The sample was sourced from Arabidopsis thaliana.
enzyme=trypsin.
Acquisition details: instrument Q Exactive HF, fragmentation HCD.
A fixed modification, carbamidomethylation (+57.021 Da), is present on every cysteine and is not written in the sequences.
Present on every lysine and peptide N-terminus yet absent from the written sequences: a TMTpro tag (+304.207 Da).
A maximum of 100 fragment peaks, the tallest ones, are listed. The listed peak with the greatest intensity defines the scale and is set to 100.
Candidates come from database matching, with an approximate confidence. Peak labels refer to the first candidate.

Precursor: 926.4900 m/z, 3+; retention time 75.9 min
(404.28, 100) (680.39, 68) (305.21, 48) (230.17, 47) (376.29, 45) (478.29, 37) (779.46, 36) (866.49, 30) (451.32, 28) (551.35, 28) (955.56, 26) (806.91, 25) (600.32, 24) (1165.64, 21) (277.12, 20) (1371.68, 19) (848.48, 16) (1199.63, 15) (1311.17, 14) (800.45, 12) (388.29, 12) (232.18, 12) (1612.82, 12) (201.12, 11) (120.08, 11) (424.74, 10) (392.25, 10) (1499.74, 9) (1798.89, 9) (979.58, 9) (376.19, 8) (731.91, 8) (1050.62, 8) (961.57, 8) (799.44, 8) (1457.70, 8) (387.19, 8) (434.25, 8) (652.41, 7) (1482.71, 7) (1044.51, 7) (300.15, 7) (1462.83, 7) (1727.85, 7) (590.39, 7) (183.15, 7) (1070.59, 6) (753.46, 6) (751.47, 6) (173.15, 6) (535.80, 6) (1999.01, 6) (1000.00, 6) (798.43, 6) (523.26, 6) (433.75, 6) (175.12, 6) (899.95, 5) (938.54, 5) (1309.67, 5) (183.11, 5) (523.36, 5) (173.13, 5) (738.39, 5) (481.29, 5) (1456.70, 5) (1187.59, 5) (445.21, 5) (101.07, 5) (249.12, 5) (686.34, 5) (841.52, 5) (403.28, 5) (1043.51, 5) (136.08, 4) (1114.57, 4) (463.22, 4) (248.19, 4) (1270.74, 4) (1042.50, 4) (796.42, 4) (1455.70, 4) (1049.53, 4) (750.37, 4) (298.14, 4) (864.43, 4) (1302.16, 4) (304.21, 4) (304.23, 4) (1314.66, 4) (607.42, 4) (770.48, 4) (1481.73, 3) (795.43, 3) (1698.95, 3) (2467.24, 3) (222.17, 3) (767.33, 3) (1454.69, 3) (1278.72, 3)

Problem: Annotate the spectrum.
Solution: imm. Q (101.07) | imm. F (120.08) | imm. Y (136.08) | internal SL-CO (173.13) | internal SL-H2O (183.11) | internal SL (201.12) | internal FE-CO (249.12) | internal FE (277.12) | internal LAD (300.15) | y2 2+ (304.21) | whole tag (305.21) | internal FEV (376.19) | a1 (376.29) | internal SLAD (387.19) | b1 (404.28) | y1 (451.32) | internal FEVS (463.22) | y5 2+ (478.29) | a2 (523.36) | y6 2+ (535.80) | b2 (551.35) | y2-NH3 (590.39) | y7 2+ (600.32) | y2 (607.42) | b3 (680.39) | y9 2+ (686.34) | y10 2+ (750.37) | a4 (751.47) | y3-NH3 (753.46) | y3 (770.48) | b4 (779.46) | y11 2+ (806.91) | y4 (841.52) | b5-H2O (848.48) | y12 2+ (864.43) | b5 (866.49) | y13 2+ (899.95) | y5-NH3 (938.54) | y5 (955.56) | b6-H2O (961.57) | b6 (979.58) | y15 2+ (1000.00) | y16 2+ (1049.53) | b7 (1050.62) | y6 (1070.59) | b8 (1165.64) | y18 2+ (1187.59) | y7 (1199.63) | b9 (1278.72) | y8 (1314.66) | y9 (1371.68) | y10-H2O (1481.73) | y10-NH3 (1482.71) | y10 (1499.74) | y11 (1612.82) | y12 (1727.85) | y13 (1798.89) | y15 (1999.01)

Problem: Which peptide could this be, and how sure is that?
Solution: VFEVSLADLQGDEDNAYRK, probability 99%

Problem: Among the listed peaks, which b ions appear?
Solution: b1, b2, b3, b4, b5, b6, b7, b8 and b9.

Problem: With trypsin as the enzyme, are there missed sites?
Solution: 1, namely after R18.

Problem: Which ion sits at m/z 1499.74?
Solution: The annotation at m/z 1499.74 is y10, which stands for the last 10 residues (QGDEDNAYRK), charge 1+.